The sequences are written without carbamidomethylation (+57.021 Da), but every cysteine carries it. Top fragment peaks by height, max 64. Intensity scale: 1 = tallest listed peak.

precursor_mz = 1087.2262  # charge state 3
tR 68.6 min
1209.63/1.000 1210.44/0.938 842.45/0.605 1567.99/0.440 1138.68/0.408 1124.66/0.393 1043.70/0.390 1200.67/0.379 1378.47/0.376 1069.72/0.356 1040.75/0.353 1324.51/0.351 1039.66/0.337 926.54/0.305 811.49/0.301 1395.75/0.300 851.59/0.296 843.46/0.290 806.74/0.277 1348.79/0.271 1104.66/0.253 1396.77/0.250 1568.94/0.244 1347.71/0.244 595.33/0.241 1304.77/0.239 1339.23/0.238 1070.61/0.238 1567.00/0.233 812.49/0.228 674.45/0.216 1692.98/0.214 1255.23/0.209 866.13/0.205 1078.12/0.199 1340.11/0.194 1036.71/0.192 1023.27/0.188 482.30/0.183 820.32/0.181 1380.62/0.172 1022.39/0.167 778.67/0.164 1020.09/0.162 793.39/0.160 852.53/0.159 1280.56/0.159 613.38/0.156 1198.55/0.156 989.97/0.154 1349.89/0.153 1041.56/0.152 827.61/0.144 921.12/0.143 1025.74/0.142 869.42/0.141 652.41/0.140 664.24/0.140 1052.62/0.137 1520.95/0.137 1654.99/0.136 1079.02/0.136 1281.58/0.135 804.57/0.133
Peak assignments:
482.30  b5-18
595.33  b6-18
613.38  b6
652.41  b7-18
674.45  y6
811.49  y7
827.61  y15^2+
842.45  b9
843.46  b9 M+1
921.12  y26^3+
926.54  y8
989.97  y18^2+
1039.66  y9
1052.62  b21-18^2+
1138.68  y10
1200.67  y22-18^2+
1209.63  y22^2+
1324.51  y25^2+
1567.00  y14
First choice: EAIADLGGDPN(deam)KVN(deam)PLSPAEMVIDHSVIVEK
Probability: 0.40
Competing matches: EAIADLGGDPNKVN(deam)PLSPAEMVIDHSVIVEK with an M+1 precursor [0.30]; EAIADLGGDPN(deam)KVNPLSPAEMVIDHSVIVEK with an M+1 precursor [0.15]
The extra dalton could be deamidation or an isotope peak.
Protein match: Aconitate hydratase (acnA, U1GJL3)
Species: Cutibacterium granulosum

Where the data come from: The analysed material came from Cutibacterium granulosum DSM 20700. Protein cleavage by trypsin. Spectra were recorded on Orbitrap Fusion Lumos using CID fragmentation. The fragment scans are low resolution (about ±0.5 m/z).